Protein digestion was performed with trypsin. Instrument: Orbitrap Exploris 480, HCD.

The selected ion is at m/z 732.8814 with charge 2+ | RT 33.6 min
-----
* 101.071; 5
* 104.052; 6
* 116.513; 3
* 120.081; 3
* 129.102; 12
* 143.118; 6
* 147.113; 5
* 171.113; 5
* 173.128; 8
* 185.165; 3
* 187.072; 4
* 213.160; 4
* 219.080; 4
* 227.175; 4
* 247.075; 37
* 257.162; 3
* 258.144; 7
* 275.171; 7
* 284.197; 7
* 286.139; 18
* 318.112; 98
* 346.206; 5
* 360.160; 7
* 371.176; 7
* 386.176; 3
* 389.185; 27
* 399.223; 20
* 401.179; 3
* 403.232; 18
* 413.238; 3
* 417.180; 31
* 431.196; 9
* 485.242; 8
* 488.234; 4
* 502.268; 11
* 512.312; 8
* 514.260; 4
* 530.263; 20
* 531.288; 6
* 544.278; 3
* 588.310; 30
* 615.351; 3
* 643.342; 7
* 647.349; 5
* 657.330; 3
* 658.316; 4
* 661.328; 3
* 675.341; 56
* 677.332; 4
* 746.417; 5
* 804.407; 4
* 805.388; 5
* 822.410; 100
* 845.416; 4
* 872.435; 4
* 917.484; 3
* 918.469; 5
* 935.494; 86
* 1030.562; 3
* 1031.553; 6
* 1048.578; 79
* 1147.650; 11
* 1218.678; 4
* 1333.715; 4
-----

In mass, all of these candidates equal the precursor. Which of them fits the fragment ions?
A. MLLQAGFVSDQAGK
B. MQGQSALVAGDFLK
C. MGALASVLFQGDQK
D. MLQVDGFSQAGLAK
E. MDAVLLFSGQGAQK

Option E: MDAVLLFSGQGAQK. Matched b and y ions per candidate: 4 for A, 2 for B, 3 for C, 2 for D and 18 for E.

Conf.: 0.99
Labelled peaks: imm Q 101.071 | imm M 104.052 | imm F 120.081 | y1-H2O 129.102 | AV-CO internal 143.118 | y1 147.113 | AV internal 171.113 | VL-CO internal 185.165 | DA internal 187.072 | VL internal 213.160 | a2 219.080 | LL internal 227.175 | b2 247.075 | y2-H2O 257.162 | y2-NH3 258.144 | y2 275.171 | AVL internal 284.197 | DAV internal 286.139 | b3 318.112 | y3 346.206 | a4 389.185 | DAVL internal 399.223 | y4 403.232 | b4 417.180 | a5 502.268 | y5-NH3 514.260 | b5 530.263 | y5 531.288 | y6 588.310 | a6 615.351 | b6 643.342 | y7-H2O 657.330 | y7-NH3 658.316 | y7 675.341 | y8-NH3 805.388 | y8 822.410 | y9-H2O 917.484 | y9-NH3 918.469 | y9 935.494 | y10-H2O 1030.562 | y10-NH3 1031.553 | y10 1048.578 | y11 1147.650 | y12 1218.678 | y13 1333.715